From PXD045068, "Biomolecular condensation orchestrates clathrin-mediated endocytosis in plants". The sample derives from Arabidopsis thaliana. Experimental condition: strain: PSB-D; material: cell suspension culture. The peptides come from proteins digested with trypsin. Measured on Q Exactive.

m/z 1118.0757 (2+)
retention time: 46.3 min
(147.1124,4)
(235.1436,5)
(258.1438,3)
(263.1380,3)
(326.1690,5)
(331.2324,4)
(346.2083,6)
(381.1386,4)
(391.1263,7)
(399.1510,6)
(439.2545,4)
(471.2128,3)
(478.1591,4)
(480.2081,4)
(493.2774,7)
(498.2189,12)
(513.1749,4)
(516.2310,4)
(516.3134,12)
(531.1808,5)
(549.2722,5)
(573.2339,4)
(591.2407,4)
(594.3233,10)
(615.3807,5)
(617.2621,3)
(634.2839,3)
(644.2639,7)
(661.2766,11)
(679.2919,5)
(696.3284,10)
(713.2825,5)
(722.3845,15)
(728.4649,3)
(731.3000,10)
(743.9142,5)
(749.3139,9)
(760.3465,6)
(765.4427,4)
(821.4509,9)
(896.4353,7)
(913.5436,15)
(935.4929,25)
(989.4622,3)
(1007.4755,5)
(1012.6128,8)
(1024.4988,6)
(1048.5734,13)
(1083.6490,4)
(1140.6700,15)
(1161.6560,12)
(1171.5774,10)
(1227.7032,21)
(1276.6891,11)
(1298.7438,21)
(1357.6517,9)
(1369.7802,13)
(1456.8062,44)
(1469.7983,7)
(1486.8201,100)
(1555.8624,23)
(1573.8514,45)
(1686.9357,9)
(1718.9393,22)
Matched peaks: y1+ +K 147.1124; y3+ +AQ 346.2083; y4+ +F 493.2774; y5+ +T 594.3233; y6+ +Q 722.3845; y7+ +V 821.4509; y8+ +N 935.4929; y9+ +I 1048.5734; y10+ +L 1161.6560; y11+ +D 1276.6891; y13+ +PL 1486.8201; y13++ 743.9142; y14+ +S 1573.8514; y15+ +L 1686.9357; b8+ 749.3139; y2-NH3+ 258.1438; y13-NH3+ 1469.7983; y14-H2O+ 1555.8624; b6-H2O+ 531.1808; b7-H2O+ 644.2639; b8-H2O+ 731.3000; int. PLD 326.1690; int. MGSD 391.1263; int. PLDL 439.2545
Proposed peptides:
  ASMGSDLSPLDLINVQTFAQK: good, 90%
Mods: none | Explained intensity: 51% | Bonds covered: 13 of 20 | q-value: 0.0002
Likely interfering peptide: VYDDEEEWFQSIFSNSNK (2+), giving b2+ 263.1380; y6+ 696.3284; y9+ 1024.4988; y10+ 1171.5774; y11+ 1357.6517